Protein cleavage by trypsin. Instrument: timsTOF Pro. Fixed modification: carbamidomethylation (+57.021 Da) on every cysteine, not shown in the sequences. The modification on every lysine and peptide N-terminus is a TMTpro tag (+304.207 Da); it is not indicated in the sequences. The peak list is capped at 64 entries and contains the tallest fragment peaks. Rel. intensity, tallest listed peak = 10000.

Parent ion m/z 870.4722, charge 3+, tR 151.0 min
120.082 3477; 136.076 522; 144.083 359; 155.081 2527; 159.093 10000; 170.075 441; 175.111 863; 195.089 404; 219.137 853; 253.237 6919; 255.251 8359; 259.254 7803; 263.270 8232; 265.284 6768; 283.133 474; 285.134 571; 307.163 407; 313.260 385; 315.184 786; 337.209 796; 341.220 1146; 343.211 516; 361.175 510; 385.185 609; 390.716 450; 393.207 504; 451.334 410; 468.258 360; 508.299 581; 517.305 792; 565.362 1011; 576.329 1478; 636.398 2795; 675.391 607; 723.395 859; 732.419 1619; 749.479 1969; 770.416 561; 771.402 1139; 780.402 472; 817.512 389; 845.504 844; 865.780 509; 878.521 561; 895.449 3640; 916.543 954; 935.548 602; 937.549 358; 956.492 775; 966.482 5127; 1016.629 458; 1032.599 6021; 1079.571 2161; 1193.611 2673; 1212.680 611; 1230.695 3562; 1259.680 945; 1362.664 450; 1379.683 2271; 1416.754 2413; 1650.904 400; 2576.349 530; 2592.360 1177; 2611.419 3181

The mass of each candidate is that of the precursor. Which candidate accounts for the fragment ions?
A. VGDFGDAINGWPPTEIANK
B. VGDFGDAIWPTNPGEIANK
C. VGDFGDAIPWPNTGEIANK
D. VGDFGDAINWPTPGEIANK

The answer is D. A count of matched b and y ions gives 11 for A, 11 for B, 10 for C and 15 for D.

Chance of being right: 90%
Marked peaks:
m/z 120.08: immonium F
m/z 155.08: PG internal
m/z 159.09: immonium W
m/z 385.19: WPT internal
m/z 508.30: y7-NH3²⁺
m/z 565.36: y2
m/z 576.33: b3
m/z 636.40: y3
m/z 723.40: b4
m/z 749.48: y4
m/z 878.52: y5
m/z 895.45: b6
m/z 935.55: y6
m/z 966.48: b7
m/z 1032.60: y7
m/z 1079.57: b8
m/z 1193.61: b9
m/z 1212.68: y9-H2O
m/z 1230.70: y9
m/z 1362.66: b10-NH3
m/z 1379.68: b10
m/z 1416.75: y10